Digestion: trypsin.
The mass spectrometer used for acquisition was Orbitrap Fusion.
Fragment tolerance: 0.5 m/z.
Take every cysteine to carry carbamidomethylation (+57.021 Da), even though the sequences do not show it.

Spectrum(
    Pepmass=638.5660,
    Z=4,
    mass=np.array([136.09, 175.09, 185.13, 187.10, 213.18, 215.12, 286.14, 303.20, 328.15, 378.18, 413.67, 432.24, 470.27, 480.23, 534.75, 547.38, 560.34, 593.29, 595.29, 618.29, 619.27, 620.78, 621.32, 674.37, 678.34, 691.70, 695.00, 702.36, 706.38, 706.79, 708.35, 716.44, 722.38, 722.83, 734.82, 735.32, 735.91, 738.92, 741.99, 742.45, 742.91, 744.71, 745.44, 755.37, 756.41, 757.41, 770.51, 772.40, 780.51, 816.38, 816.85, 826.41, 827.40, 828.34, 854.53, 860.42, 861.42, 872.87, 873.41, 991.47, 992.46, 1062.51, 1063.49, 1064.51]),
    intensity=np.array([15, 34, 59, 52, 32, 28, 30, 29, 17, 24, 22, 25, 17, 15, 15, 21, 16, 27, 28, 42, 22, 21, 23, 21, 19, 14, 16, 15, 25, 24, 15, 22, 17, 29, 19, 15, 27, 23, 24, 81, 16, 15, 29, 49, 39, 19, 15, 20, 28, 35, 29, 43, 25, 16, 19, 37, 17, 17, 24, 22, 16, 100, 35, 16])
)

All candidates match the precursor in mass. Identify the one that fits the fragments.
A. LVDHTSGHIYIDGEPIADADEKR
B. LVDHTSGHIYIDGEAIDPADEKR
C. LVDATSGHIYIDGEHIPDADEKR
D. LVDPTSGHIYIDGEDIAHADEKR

The answer is LVDPTSGHIYIDGEDIAHADEKR, option D.

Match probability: 99%
Annotation: 175.09: y1 +R | 303.20: y2 +K | 432.24: y3 +E | 547.38: y4 +D | 618.29: y5 +A | 755.37: y6 +H | 378.18: y6^2 | 826.41: y7 +A | 413.67: y7^2 | 470.27: y8^2 +I | 620.78: y11^2 +GED | 678.34: y12^2 +D | 734.82: y13^2 +I | 816.38: y14^2 +Y | 873.41: y15^2 +I | 742.45: y20^3 | 213.18: b2 +LV | 328.15: b3 +D | 286.14: y2-NH3 | 595.29: b6-H2O | 854.53: b16-H2O^2 | 185.13: a2 | 136.09: immonium Y | 619.27: y5 M+1 | 827.40: y7 M+1